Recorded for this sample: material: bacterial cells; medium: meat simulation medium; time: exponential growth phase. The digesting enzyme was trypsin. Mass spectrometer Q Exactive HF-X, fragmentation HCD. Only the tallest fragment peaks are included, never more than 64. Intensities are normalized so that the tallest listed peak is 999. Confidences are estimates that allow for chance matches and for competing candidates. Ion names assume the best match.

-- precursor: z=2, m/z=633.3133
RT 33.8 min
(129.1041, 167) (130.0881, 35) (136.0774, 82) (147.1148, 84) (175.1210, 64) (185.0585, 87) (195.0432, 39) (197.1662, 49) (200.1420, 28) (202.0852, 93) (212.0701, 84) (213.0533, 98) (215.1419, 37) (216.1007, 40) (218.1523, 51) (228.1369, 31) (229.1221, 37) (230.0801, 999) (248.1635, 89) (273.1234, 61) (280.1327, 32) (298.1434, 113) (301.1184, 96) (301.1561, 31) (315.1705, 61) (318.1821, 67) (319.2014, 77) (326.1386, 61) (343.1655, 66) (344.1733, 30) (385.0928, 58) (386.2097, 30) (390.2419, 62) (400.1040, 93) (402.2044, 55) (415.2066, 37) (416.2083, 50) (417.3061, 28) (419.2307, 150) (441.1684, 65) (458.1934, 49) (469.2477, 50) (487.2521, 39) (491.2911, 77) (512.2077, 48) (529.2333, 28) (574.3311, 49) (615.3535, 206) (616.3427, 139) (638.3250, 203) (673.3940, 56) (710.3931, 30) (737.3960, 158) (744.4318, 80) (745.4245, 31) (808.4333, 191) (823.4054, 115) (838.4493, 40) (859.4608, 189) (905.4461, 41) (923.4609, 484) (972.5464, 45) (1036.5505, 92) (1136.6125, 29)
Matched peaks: y1 = 147.1148, y2 = 248.1635, y3 = 319.2014, y4 = 390.2419, y5 = 491.2911, y6 = 638.3250, y7 = 737.3960, y8 = 808.4333, y9 = 923.4609, y10 = 1036.5505, b2 = 230.0801, b3 = 343.1655, b4 = 458.1934, b5 = 529.2333, y1-H2O = 129.1041, y1-NH3 = 130.0881, y6-CH4SO = 574.3311, y7-CH4SO = 673.3940, y8-CH4SO = 744.4318, y9-CH4SO = 859.4608, y9-H2O = 905.4461, y10-CH4SO = 972.5464, b2-H2O = 212.0701, b2-NH3 = 213.0533, b3-NH3 = 326.1386, b4-NH3 = 441.1684, b5-NH3 = 512.2077, a2 = 202.0852, a3 = 315.1705, NI-CO internal = 200.1420, NI internal = 228.1369, ID internal = 229.1221
First choice: DNIDAVM(+15.99)TAATK - confident
PTMs: oxidation on M7
Elemental formula: C51H88N14O21S
Calculated mass: 1264.5969 Da
Cleavages seen: 10 of 11
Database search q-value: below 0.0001